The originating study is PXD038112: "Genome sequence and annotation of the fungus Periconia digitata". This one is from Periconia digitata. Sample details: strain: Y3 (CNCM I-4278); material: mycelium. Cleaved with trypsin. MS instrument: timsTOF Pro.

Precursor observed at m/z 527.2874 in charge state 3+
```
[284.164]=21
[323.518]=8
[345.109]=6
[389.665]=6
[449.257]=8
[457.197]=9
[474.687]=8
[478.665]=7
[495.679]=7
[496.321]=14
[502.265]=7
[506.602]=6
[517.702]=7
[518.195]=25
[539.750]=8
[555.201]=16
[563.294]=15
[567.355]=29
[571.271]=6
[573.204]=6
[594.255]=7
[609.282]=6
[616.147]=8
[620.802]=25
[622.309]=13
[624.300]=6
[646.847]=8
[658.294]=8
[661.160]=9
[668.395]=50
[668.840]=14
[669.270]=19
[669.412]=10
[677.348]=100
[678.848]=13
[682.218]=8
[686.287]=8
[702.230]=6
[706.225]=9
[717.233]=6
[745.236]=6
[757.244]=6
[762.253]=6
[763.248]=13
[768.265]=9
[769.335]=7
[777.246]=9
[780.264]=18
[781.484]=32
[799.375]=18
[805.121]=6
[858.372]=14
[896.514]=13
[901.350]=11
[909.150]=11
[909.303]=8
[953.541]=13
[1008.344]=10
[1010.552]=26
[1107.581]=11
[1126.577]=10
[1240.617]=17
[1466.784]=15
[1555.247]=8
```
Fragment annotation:
677.348 → y_13^2
668.395 → y_6
781.484 → y_7
567.355 → y_5
1010.552 → y_10
620.802 → y_12^2
284.164 → y_2
799.375 → b_8
1240.617 → y_12
563.294 → y_11^2
1466.784 → y_14
496.321 → y_4
668.840 → y_13-NH3^2
953.541 → y_9
896.514 → y_8
1107.581 → y_11-H2O
Peptide: LILDDGGDLTALVHK (prob. 0.99)
Modified residues: none | Elemental formula: C70H118N18O23 | Calculated mass: 1578.8617 Da | Precursor mass error: -13.5 ppm | Matched intensity: 49% | Bonds covered: 12 of 14 | Protein match: Adenosylhomocysteinase (PDIGIT_LOCUS579, A0A9W4XDB4) | Residues: 182-196 | Stretches of unproven order: L12-V13, H14-K15